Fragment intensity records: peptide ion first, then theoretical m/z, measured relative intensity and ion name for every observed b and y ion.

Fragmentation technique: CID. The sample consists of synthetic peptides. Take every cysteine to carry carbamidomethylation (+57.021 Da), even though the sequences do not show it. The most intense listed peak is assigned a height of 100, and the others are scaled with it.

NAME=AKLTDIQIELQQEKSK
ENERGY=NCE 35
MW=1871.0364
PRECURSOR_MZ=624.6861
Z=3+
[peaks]
836.959, 100 = y14++
780.417, 31 = y13++
672.380, 7 = y11++
729.894, 7 = y12++
200.139, 3 = b2
860.484, 3 = y7
747.400, 3 = y6
989.526, 3 = y8
615.838, 2 = y10++
529.298, 2 = b5
313.223, 2 = b3
1012.567, 2 = b9
770.441, 2 = b7
551.809, 1 = y9++
863.473, 1 = b15++
883.525, 1 = b8
1102.610, 1 = y9
362.240, 1 = y3
491.282, 1 = y4
819.957, 1 = b14++
755.909, 1 = b13++
642.382, 1 = b6
234.145, 1 = y2
495.267, 1 = y8++
414.271, 1 = b4
506.787, 1 = b9++
1230.669, 1 = y10
691.388, 1 = b12++
1125.651, 1 = b10
563.329, 1 = b10++
442.266, 1 = b8++
901.007, 1 = y15++
1253.710, 1 = b11
374.203, 1 = y6++
1510.811, 1 = b13
321.695, 1 = b6++
1381.769, 1 = b12
1458.780, 1 = y12
310.174, 1 = y5++
246.145, 1 = y4++
1559.828, 1 = y13
181.624, 1 = y3++

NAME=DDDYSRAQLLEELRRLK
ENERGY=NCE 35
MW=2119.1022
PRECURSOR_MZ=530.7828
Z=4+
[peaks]
592.348, 100 = y14+++
585.372, 27 = y9++
508.983, 21 = y12+++
509.151, 21 = b4
231.061, 15 = b2
346.088, 13 = b3
343.245, 8 = y5++
669.032, 8 = y16+++
684.920, 7 = y11++
685.483, 7 = y5
472.288, 6 = y7++
476.194, 5 = b8++
649.401, 4 = y10++
407.767, 3 = y6++
390.584, 2 = y9+++
620.978, 1 = b15+++
653.799, 1 = b11++
376.646, 1 = b6++
596.183, 1 = b5
658.673, 1 = b16+++
718.320, 1 = b12++
589.278, 1 = b10++
752.285, 1 = b6
412.164, 1 = b7++
532.736, 1 = b9++
433.270, 1 = y10+++
951.380, 1 = b8
352.889, 1 = y8+++
229.166, 1 = y5+++
416.298, 1 = y3
823.322, 1 = b7
260.197, 1 = y2
572.399, 1 = y4
806.486, 1 = y13++
272.180, 1 = y6+++
315.194, 1 = y7+++
1064.464, 1 = b9
814.526, 1 = y6
852.913, 1 = b14++
1177.548, 1 = b10
945.531, 1 = y15++
987.506, 1 = b16++

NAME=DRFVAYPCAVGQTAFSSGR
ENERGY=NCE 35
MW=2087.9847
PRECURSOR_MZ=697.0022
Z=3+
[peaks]
669.317, 100 = y13++
553.273, 79 = y5
768.867, 77 = b14++
842.401, 73 = b15++
540.750, 67 = b9++
540.775, 67 = y11++
752.373, 66 = b6
590.284, 63 = b10++
910.438, 61 = y9
624.310, 56 = y6
733.348, 48 = b13++
725.358, 45 = y7
406.204, 39 = y4
682.824, 30 = b12++
1080.493, 29 = b9
1080.543, 29 = y11
618.795, 26 = b11++
505.232, 19 = b8++
505.257, 19 = y10++
589.309, 17 = b5
319.172, 17 = y3
1179.562, 16 = b10
1009.456, 16 = b8
1009.506, 16 = y10
853.416, 16 = y8
750.849, 15 = y14++
786.367, 13 = y15++
518.272, 11 = b4
909.436, 9 = y17++
957.944, 8 = b18++
455.723, 7 = y9++
232.140, 6 = y2
1236.583, 4 = b11
427.212, 4 = y8++
987.486, 4 = y18++
849.425, 3 = b7
419.204, 3 = b3
363.182, 3 = y7++
376.690, 2 = b6++
425.216, 2 = b7++
272.135, 2 = b2
295.158, 2 = b5++
277.140, 1 = y5++
1337.627, 1 = y13
1364.642, 1 = b12
203.606, 1 = y4++
1240.574, 1 = y12

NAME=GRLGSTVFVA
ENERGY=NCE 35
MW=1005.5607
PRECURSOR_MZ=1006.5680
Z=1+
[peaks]
917.520, 100 = b9
818.452, 41 = b8
572.315, 12 = b6
671.383, 10 = b7
471.267, 4 = b5
384.235, 3 = b4
949.547, 3 = y9
435.260, 3 = y4
793.445, 2 = y8
327.214, 2 = b3
680.361, 2 = y7
336.192, 2 = y3
536.308, 1 = y5
623.340, 1 = y6

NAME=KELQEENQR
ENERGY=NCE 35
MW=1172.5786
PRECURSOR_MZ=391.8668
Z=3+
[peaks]
379.190, 100 = b6++
417.220, 79 = y3
523.249, 44 = y8++
371.229, 40 = b3
499.287, 40 = b4
546.263, 36 = y4
314.669, 35 = b5++
500.241, 27 = b8++
250.147, 26 = b4++
175.119, 24 = y1
338.156, 23 = y5++
303.178, 14 = y2
436.211, 14 = b7++
458.728, 14 = y7++
628.330, 13 = b5
258.145, 11 = b2
209.114, 9 = y3++
273.635, 9 = y4++
675.306, 7 = y5
152.092, 4 = y2++
186.118, 4 = b3++
402.186, 2 = y6++
757.373, 2 = b6

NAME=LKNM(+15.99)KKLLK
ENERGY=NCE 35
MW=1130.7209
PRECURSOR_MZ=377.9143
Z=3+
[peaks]
356.229, 100 = b3
493.315, 58 = b8++
436.773, 37 = b7++
509.826, 31 = y8++
445.778, 31 = y7++
501.376, 25 = y4
373.281, 25 = y3
147.113, 11 = y1
242.186, 8 = b2
503.265, 8 = b4
316.183, 3 = b5++
388.757, 3 = y6++
631.360, 2 = b5
251.192, 2 = y4++
178.618, 2 = b3++
260.197, 1 = y2
629.471, 1 = y5
315.239, 1 = y5++
890.549, 1 = y7
252.136, 1 = b4++
872.539, 1 = b7
187.144, 1 = y3++
380.231, 1 = b6++
759.455, 1 = b6

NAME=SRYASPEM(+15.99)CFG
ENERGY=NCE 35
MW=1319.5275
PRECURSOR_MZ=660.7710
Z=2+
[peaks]
565.273, 100 = b5
623.255, 98 = b10++
756.269, 89 = y6
478.241, 48 = b4
843.301, 38 = y7
938.404, 17 = b8
549.721, 16 = b9++
791.368, 13 = b7
1098.434, 13 = b9
530.174, 10 = y4
383.138, 9 = y3
1077.402, 8 = y9
223.108, 5 = y2
407.204, 3 = b3
244.140, 3 = b2
914.338, 3 = y8
469.705, 1 = b8++
617.255, 1 = y10++
331.666, 1 = b6++
396.188, 1 = b7++

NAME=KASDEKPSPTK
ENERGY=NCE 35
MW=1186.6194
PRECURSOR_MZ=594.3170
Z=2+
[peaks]
530.269, 100 = y10++
786.436, 37 = y7
529.298, 30 = y5
402.198, 30 = b4
1059.532, 26 = y10
988.495, 20 = y9
521.264, 13 = b10++
659.336, 13 = b6
657.393, 12 = y6
843.421, 10 = b8
494.751, 10 = y9++
531.241, 10 = b5
1041.521, 9 = b10
345.213, 8 = y3
432.245, 7 = y4
470.740, 7 = b9++
901.463, 5 = y8
451.235, 4 = y8++
200.139, 3 = b2
940.473, 2 = b9
756.389, 1 = b7
248.160, 1 = y2
287.171, 1 = b3
422.214, 1 = b8++

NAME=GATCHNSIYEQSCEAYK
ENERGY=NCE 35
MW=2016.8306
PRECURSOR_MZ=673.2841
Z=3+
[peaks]
757.319, 100 = y6
631.267, 85 = b11++
841.362, 82 = b8
936.370, 79 = b16++
589.245, 75 = y9++
567.238, 68 = b10++
885.377, 64 = y7
854.838, 46 = b15++
502.716, 40 = b9++
1014.420, 34 = y8
1177.483, 34 = y9
1004.425, 26 = b9
310.176, 24 = y2
421.185, 24 = b8++
507.713, 19 = y8++
381.213, 19 = y3
819.320, 18 = b14++
510.256, 17 = y4
1133.468, 13 = b10
443.192, 11 = y7++
641.246, 9 = b6
728.278, 9 = b7
754.798, 8 = b13++
945.393, 8 = y15++
645.787, 6 = y10++
527.203, 6 = b5
746.325, 5 = y12++
894.869, 4 = y14++
379.163, 4 = y6++
814.854, 3 = y13++
390.144, 2 = b4
364.643, 2 = b7++
335.647, 2 = y5++
1261.527, 2 = b11
689.303, 1 = y11++
230.114, 1 = b3
1290.567, 1 = y10
670.286, 1 = y5
1348.559, 1 = b12
321.127, 1 = b6++